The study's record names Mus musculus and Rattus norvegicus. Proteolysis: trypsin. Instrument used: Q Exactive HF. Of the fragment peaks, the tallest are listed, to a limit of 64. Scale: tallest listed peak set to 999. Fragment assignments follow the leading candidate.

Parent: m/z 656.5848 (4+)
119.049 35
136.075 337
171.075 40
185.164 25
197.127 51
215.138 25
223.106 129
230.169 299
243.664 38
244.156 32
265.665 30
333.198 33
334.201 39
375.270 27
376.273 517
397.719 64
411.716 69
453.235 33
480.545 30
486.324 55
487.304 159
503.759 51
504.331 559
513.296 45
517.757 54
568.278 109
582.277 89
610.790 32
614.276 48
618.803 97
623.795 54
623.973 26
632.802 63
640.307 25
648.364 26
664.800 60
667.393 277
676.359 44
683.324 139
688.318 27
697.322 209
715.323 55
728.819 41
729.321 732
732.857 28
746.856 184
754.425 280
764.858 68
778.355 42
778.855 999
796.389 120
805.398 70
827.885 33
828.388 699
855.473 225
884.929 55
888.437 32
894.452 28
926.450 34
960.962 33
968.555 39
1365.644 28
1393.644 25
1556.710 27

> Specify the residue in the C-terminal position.
Lysine (K)

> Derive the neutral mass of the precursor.
2622.310 Da, from (m/z − 1.00728) × 4.

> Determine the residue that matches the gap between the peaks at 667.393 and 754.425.
Taking the difference yields 87.032, in agreement with serine (S), residue mass 87.032.

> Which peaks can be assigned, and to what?
y1 +K[TMT6plex]	376.273
y2 +Q	504.331
y3 +Y	667.393
y3++	334.201
y4 +S	754.425
y5 +T	855.473
y6 +I	968.555
y9++ +EVV	648.364
b3++ +[TMT6plex]-SGR	265.665
b5++ +YE	411.716
b8++ +M[Oxidation]EE	614.276
b9++ +T	664.800
b10++ +E	729.321
b11 +V	1556.710
b11++	778.855
b12++ +V	828.388
b13++ +I	884.929
y2-H2O	486.324
y2-NH3	487.304
y2-NH3++	244.156
b3-NH3	513.296
b4-NH3	676.359
b5-NH3	805.398
b10-CH4SO	1393.644
b14-H2O++	926.450
int IT-H2O	197.127
int IT	215.138
imm Y	136.075
tag ion	230.169

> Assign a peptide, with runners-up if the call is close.
[TMT6plex]-SGRYEM[Oxidation]EETEVVITSYQK[TMT6plex]
Reliability: 99%
Could also be: none in contention

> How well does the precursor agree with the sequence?
Referenced to the computed m/z of 656.5886, the error is -5.8 ppm.

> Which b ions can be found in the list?
b3, b5, b8, b9, b10, b11, b12 and b13.